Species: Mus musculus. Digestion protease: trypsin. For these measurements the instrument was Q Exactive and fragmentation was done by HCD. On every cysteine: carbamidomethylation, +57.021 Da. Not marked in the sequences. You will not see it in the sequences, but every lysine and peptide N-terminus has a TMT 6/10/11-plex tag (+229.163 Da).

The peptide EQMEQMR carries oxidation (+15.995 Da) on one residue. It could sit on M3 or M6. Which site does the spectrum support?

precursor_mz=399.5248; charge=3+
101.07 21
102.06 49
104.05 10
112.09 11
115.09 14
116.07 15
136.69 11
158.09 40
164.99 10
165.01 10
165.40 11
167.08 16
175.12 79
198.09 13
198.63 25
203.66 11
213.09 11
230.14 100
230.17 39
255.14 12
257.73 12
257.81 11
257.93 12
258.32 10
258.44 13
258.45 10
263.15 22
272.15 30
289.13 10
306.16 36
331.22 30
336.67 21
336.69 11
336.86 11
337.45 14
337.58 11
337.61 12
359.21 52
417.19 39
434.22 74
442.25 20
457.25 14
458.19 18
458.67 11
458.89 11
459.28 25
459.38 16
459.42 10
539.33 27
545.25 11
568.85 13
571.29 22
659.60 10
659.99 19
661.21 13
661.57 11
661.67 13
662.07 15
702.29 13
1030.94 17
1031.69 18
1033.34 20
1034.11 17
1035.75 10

Site assignment: M3 (EQM[Oxidation]EQMR). What is seen for y2 at 306.16 and y3 at 434.22 fits M3 and does not fit M6.

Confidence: good
Ion assignments:
m/z 101.07: immonium Q
m/z 102.06: immonium E
m/z 104.05: immonium M
m/z 112.09: immonium R-17
m/z 158.09: y1-17
m/z 175.12: y1
m/z 230.17: cleaved tag
m/z 289.13: y2-17
m/z 306.16: y2
m/z 331.22: a1
m/z 359.21: b1
m/z 417.19: y3-17
m/z 434.22: y3
m/z 459.28: a2
m/z 545.25: y4-18